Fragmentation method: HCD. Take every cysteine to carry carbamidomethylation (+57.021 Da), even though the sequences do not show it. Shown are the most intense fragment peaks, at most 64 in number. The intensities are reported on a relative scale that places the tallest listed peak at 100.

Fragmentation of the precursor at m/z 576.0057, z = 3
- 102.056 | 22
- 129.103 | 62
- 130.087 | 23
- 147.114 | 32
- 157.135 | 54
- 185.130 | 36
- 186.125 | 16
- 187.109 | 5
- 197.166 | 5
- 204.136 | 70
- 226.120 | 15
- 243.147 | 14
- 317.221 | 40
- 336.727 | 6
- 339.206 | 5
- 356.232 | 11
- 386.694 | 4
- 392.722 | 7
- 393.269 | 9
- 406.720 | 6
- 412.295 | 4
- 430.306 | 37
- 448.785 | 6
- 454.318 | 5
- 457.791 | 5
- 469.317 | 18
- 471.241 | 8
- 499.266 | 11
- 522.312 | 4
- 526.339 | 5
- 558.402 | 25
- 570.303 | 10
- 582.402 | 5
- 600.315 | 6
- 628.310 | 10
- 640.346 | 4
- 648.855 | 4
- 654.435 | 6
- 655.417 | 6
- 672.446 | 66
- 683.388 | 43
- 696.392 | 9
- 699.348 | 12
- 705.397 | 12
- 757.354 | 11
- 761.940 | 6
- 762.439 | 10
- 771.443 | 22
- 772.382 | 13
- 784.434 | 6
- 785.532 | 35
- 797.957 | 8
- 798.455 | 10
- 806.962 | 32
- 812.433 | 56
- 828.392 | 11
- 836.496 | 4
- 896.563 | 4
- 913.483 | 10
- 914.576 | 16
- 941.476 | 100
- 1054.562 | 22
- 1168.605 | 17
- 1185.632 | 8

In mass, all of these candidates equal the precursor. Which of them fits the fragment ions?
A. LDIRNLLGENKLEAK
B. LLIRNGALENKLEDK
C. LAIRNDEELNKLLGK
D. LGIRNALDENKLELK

LAIRNDEELNKLLGK, listed as C.

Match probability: 0.99
Peak annotations: 102.056 = imm(E) | 129.103 = y1-H2O | 130.087 = y1-NH3 | 147.114 = y1 | 157.135 = a2 | 185.130 = b2 | 186.125 = y2-H2O | 187.109 = y2-NH3 | 204.136 = y2 | 243.147 = int NK | 317.221 = y3 | 336.727 = y6^2+ | 356.232 = int LNK | 393.269 = y7^2+ | 406.720 = b7^2+ | 412.295 = y4-H2O | 430.306 = y4 | 448.785 = y8-H2O^2+ | 454.318 = b4 | 457.791 = y8^2+ | 469.317 = int LNKL | 471.241 = b8^2+ | 499.266 = int IRND | 522.312 = y9^2+ | 558.402 = y5 | 640.346 = b11-NH3^2+ | 648.855 = b11^2+ | 655.417 = y6-NH3 | 672.446 = y6 | 683.388 = b6 | 696.392 = b12-H2O^2+ | 705.397 = b12^2+ | 761.940 = b13^2+ | 762.439 = y13-H2O^2+ | 771.443 = y13^2+ | 784.434 = a7 | 785.532 = y7 | 797.957 = y14-H2O^2+ | 798.455 = y14-NH3^2+ | 806.962 = y14^2+ | 812.433 = b7 | 896.563 = y8-H2O | 913.483 = a8 | 914.576 = y8 | 941.476 = b8 | 1054.562 = b9 | 1168.605 = b10